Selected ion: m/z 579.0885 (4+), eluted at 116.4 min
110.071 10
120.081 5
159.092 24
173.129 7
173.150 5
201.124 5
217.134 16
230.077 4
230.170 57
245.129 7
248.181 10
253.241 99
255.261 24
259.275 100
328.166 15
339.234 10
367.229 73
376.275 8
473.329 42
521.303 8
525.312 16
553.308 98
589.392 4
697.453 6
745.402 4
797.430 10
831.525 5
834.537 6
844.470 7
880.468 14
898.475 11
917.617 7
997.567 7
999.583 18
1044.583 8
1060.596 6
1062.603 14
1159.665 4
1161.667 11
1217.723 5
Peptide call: (tmt)-HWPFTVVNDASK(tmt)PK(tmt) [confident]
PTMs: a TMT 6/10/11-plex tag on the N-terminus, a TMT 6/10/11-plex tag on K12 and a TMT 6/10/11-plex tag on K14 | Precursor error: -0.0 ppm | Explained intensity: 54% | Bond coverage: 8 of 13 | Precursor neutral mass: 2312.325 Da | Order not fixed by the main ion series: P3-F4, N8-A10, S11-K12
Explained peaks: 110.071 (imm H), 120.081 (imm F), 159.092 (imm W), 173.129 (internal TV-CO), 201.124 (internal TV), 217.134 (internal PF-CO), 230.077 (internal ND), 230.170 (cleaved tag), 245.129 (internal PF), 339.234 (a1), 367.229 (b1), 376.275 (y1), 473.329 (y2), 525.312 (a2), 553.308 (b2), 797.430 (b4), 880.468 (b5-H2O), 898.475 (b5), 917.617 (y4), 1217.723 (y7)

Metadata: Taxon: Mytilus galloprovincialis. Experimental condition: run type: fraction series; material: gills; mixed conditions: control, solvent control (acetone) and TDCPP 10 µg/L at 7 and 28 days; extract: high pH reversed-phase peptide fraction; fraction: fraction 8. The sample was digested using trypsin. Acquisition instrument: LTQ Orbitrap Elite.